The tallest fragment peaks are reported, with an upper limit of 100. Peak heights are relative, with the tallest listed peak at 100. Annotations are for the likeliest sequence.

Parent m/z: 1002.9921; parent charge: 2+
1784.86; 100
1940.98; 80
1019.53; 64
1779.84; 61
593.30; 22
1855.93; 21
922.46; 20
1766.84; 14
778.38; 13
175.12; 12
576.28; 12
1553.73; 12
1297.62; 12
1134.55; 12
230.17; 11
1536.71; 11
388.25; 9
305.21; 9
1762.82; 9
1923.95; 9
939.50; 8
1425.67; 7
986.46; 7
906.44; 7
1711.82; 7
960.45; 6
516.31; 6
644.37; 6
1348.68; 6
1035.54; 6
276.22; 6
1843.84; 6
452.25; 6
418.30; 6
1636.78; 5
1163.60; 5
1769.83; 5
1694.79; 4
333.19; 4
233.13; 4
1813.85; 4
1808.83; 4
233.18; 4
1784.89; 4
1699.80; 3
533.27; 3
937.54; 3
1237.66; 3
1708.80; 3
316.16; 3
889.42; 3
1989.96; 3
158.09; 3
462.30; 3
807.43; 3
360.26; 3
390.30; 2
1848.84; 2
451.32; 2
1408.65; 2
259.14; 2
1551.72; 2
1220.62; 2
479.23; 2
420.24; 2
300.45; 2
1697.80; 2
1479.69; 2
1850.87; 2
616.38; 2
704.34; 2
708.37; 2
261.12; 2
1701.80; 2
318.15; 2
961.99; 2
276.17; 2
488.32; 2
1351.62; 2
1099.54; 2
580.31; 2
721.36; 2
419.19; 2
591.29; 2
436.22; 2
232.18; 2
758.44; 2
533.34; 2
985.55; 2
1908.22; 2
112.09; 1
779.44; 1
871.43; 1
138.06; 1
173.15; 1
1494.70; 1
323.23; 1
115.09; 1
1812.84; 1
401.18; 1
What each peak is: 112.09 (immonium R-NH3) | 158.09 (y1-NH3) | 175.12 (y1) | 259.14 (y2-NH3) | 276.17 (y2) | 305.21 (whole tag) | 316.16 (y3-NH3) | 318.15 (PYG internal) | 333.19 (y3) | 419.19 (PYGT internal) | 452.25 (b1) | 479.23 (y4-NH3) | 516.31 (b2-CH4SO) | 576.28 (y5-NH3) | 580.31 (b2) | 593.30 (y5) | 644.37 (b3-CH4SO) | 704.34 (y6-NH3) | 708.37 (b3) | 721.36 (y6) | 778.38 (y7) | 807.43 (b4-CH4SO) | 871.43 (b4) | 889.42 (y8-NH3) | 906.44 (y8) | 922.46 (b5-CH4SO) | 986.46 (b5) | 1019.53 (y9) | 1035.54 (b6-CH4SO) | 1099.54 (b6) | 1134.55 (y10) | 1163.60 (b7-CH4SO) | 1220.62 (b8-CH4SO) | 1297.62 (y11) | 1348.68 (b9-CH4SO) | 1408.65 (y12-NH3) | 1425.67 (y12) | 1536.71 (y13-NH3) | 1553.73 (y13) | 1711.82 (b12-H2O) | 1812.84 (b13-H2O) | 1813.85 (b13-NH3)
Best hit: [TMTpro]-M[Oxidation]QQYDLQGQPYGTR
Conf.: 99%
Alternatives: none
PTMs: a TMTpro tag on the N-terminus and oxidation on M1 | Theoretical neutral mass: 2003.9696 Da | Precursor mass error: +0.0 ppm | Share of listed intensity explained: 41% | Backbone bonds with an ion: 12 of 13 | Measured neutral mass: 2003.970 Da | Order not shown by the fragments: P10-Y11

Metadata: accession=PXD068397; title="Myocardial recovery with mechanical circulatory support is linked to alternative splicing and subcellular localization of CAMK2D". Sample from Homo sapiens. Enzymatic digestion was performed using trypsin. The peptides were measured on Q Exactive HF-X. The software merged each recognised isotope cluster into one peak at charge 1.